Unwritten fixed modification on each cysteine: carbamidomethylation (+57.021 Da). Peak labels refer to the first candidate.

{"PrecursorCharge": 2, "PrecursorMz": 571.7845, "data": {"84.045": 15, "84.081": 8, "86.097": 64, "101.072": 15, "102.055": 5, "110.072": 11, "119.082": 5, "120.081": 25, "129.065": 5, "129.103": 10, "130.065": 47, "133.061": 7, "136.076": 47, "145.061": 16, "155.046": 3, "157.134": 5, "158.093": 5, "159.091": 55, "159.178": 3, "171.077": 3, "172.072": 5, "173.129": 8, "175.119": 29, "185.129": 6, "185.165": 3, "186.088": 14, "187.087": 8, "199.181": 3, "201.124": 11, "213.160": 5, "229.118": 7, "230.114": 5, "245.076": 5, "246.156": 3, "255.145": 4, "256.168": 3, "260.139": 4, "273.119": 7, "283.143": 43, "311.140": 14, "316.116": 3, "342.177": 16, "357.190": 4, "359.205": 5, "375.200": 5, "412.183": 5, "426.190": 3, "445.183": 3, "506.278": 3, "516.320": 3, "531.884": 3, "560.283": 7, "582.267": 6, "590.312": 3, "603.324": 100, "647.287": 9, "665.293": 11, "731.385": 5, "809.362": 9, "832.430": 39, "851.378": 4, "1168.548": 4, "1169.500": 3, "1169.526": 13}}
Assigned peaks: 84.045 immonium Q-NH3, 101.072 immonium Q, 120.081 immonium F, 136.076 immonium Y, 158.093 y1-NH3, 175.119 y1, 246.156 y2, 283.143 a2, 311.140 b2, 412.183 b3, 506.278 y4, 603.324 y5, 731.385 y6, 832.430 y7
Possible peptides:
#1 YFTQPYPAR | 99%
Monoisotopic mass: 1141.5556 Da | Share of listed intensity explained: 43% | Backbone bonds with an ion: 6 of 8 | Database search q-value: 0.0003 | Neutral mass: 1141.554 Da | Residues whose order the peaks leave open: Y1-F2, Y6-P7

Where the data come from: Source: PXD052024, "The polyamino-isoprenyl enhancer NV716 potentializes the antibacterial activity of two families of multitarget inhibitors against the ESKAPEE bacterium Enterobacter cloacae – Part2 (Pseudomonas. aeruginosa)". The biological material was derived from Pseudomonas aeruginosa BWHPSA046. Experimental condition: strain: PAO1; material: total cell lysate; extract: streptavidin enrichment of desthiobiotin-clicked proteins. Digestion was done with trypsin. Instrument of acquisition: Q Exactive Plus. Peaks come from MaxQuant's processed lists, in which most multiply charged fragments are given as 1+.